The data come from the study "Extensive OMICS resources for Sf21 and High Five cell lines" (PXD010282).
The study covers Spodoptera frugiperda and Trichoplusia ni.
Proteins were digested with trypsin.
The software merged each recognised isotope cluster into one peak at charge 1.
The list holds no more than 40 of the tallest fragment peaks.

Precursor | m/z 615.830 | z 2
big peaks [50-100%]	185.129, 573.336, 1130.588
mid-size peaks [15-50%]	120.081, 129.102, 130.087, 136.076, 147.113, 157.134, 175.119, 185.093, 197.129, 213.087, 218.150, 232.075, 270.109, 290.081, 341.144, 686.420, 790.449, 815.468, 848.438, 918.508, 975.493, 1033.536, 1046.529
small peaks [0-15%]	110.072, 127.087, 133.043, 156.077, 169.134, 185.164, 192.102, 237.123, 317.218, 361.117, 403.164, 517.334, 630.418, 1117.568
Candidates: {"LAAC(+57.02)ELPTSLR": "confident"}
Elemental formula: C52H91N15O17S
Calculated monoisotopic mass: 1229.6438 Da
Matched intensity: 42%
Bonds covered: 7 of 10
Order not shown by the fragments: P7-L10
Assignments:
y5 573.336
b2 185.129
y6 686.420
y7 815.468
y9 1046.529
a2 157.134
y8 975.493
y1 175.119
imm C(cam) 133.043
int AC(+57.02)E 361.117
y10 1117.568
int C(+57.02)EL 403.164